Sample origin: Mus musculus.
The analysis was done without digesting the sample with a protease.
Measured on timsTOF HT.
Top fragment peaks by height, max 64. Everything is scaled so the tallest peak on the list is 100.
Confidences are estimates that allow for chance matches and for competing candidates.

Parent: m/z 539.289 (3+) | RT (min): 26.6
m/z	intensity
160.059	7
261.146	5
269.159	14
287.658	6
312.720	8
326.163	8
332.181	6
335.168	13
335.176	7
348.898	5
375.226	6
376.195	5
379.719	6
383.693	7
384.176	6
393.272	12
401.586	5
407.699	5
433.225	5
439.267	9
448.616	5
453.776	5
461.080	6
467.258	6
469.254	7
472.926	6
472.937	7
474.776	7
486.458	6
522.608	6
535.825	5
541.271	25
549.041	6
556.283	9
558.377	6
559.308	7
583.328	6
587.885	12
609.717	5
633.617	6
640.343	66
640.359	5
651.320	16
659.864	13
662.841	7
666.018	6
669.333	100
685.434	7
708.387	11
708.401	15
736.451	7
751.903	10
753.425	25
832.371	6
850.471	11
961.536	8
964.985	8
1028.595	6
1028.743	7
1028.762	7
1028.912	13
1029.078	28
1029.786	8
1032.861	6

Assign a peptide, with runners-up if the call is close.
[Acetyl]-ASPSRQPPLGGSGLLH
Confidence: near certain, 99%
Other candidates: nothing close

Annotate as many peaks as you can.
* 269.16 = y2+
* 439.27 = y4+
* 583.33 = y6+
* 640.34 = y7+
* 753.43 = y8+
* 850.47 = y9+
* 659.86 = y13++
* 708.39 = y14++
* 751.90 = y15++
* 541.27 = b5+
* 669.33 = b6+
* 335.17 = b6++
* 383.69 = b7++
* 651.32 = b6-H2O+
* 326.16 = b6-H2O++
* 469.25 = PSRQ internal

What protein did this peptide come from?
LysM and putative peptidoglycan-binding domain-containing protein 1 (Lysmd1, Q9D0E3), residues 2 to 17.

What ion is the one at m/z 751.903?
Peak m/z 751.903 -> y15++: the last 15 residues (SPSRQPPLGGSGLLH), charge 2+.